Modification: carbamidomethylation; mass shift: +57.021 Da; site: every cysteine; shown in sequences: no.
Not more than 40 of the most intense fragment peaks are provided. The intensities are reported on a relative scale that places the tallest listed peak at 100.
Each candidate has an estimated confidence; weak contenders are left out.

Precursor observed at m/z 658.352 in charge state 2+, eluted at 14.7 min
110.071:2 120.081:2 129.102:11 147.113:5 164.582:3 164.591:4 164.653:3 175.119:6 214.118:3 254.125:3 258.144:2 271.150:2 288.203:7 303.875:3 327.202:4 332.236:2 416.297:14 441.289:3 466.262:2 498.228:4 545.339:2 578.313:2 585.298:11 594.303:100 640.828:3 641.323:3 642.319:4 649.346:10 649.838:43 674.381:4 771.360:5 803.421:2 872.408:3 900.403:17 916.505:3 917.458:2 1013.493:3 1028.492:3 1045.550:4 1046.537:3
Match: NRELEEELRK (99%)
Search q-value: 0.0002
Protein match: C-Jun-amino-terminal kinase-interacting protein 4 (SPAG9, O60271)
Position in protein: 466-475
Residues whose order the peaks leave open: N1-R2
Labelled peaks: p-NH3(2+) 649.838, b7 900.403, y3 416.297, b9(2+) 585.298, y1-H2O 129.102, p-H2O(2+) 649.346, y1 147.113, b6 771.360, y8 1045.550, b5 642.319, y5 674.381, b2-NH3 254.125, b8 1013.493, y7 916.505, a7 872.408, y4 545.339, b2 271.150, y6 803.421

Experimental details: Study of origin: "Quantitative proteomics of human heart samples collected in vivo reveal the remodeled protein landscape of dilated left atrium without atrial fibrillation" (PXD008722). Organism(s): Homo sapiens. The sample: material: right atrium biopsy; clinical group: mitral valve regurgitation; fraction: 9. Cleavage enzyme: trypsin. Measured on Q Exactive (HCD).